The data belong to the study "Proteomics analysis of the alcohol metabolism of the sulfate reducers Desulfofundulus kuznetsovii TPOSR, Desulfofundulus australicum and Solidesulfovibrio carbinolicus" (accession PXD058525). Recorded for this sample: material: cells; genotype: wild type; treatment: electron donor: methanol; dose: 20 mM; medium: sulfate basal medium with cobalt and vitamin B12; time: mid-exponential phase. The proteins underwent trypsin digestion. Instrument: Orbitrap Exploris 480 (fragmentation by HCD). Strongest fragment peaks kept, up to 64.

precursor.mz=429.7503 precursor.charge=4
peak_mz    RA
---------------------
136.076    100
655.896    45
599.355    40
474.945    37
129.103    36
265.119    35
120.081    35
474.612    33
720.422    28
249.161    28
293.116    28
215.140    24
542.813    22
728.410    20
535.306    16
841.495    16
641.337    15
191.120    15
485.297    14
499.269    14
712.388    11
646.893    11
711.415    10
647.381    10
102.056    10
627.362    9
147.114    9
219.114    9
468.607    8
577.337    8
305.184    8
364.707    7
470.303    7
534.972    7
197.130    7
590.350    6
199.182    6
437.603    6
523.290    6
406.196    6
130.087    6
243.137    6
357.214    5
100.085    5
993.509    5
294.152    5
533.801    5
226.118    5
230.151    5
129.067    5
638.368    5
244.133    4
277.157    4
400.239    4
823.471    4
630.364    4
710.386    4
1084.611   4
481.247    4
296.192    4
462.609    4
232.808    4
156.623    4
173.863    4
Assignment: LYEILDKITKGHGTK - 99%
Mods: none
Formula: C78H130N20O23
Monoisotopic mass: 1714.9618 Da
Intensity explained: 70%
Bond coverage: 12 of 14
Protein match: NADH-quinone oxidoreductase subunit F (C3Y92_00835, A0A4P6HFD4)
Location: 361-375
Measured neutral mass: 1714.972 Da
Order not fixed by the main ion series: G11-H12, G13-T14
Fragment ions:
136.076 immonium Y
655.896 y12++
599.355 y11++
129.103 y1-H2O
265.119 internal YE-CO
720.422 y13++
249.161 a2
293.116 internal YE
215.140 internal IT
542.813 y10++
728.410 y7
841.495 y8
485.297 y9++
499.269 y5
646.893 y12-H2O++
711.415 y13-H2O++
647.381 y12-NH3++
102.056 immonium E
627.362 y6
147.114 y1
305.184 y3
364.707 y7++
470.303 internal ILDK
534.972 y14+++
197.130 internal IT-H2O
590.350 y11-H2O++
437.603 y12+++
406.196 b3
130.087 y1-NH3
243.137 internal EI
357.214 internal LDK
533.801 y10-H2O++
230.151 y2-H2O
244.133 internal DK
277.157 b2
823.471 y8-H2O
1084.611 y10
481.247 y5-H2O